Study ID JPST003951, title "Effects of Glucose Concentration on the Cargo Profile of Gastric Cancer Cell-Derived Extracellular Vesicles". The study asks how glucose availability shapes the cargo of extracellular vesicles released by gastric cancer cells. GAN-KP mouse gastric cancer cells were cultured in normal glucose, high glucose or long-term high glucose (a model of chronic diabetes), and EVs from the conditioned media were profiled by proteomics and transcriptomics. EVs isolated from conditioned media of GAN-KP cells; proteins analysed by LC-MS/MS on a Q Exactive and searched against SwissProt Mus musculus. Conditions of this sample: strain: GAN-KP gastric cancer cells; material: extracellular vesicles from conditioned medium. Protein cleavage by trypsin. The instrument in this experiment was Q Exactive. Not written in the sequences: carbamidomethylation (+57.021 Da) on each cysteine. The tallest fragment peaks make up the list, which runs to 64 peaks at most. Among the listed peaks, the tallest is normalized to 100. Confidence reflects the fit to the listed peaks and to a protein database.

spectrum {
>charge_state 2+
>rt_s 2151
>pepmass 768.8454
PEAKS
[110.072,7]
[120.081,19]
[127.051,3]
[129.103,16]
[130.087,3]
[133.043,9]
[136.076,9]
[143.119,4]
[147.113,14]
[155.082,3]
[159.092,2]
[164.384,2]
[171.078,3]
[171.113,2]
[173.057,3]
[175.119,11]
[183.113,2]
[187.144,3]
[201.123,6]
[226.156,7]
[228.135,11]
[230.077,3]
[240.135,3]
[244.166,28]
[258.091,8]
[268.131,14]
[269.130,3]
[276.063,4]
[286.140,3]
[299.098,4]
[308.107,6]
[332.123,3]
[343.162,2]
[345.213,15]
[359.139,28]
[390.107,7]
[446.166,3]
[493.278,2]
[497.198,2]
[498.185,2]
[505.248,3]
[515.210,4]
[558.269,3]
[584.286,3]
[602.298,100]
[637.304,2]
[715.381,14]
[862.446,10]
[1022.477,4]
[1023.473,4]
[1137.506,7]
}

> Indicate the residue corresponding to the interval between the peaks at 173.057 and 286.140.
A difference of 113.083 is observed; it matches leucine or isoleucine (L/I), residue mass 113.084.

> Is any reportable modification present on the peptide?
No, nothing to report.

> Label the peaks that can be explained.
120.081 Imm-F | 129.103 y1-18 | 130.087 y1-17 | 133.043 Imm-C(cam) | 147.113 y1 | 173.057 b2 | 226.156 y2-18 | 228.135 int(LN) | 230.077 int(ND) | 244.166 y2 | 258.091 int(PC) | 268.131 b3-18 | 276.063 int(DC) | 286.140 b3 | 308.107 int(CF) | 343.162 int(DLN) | 345.213 y3 | 359.139 int(PCT) | 390.107 int(NDC) | 497.198 b5-18 | 498.185 b5-17 | 505.248 y4 | 515.210 b5 | 584.286 y5-18 | 602.298 y5 | 715.381 y6 | 862.446 y7 | 1022.477 y8 | 1023.473 y8 M+1 | 1137.506 y9

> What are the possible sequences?
GDLNDCFIPCTPK
Estimated probability: 0.99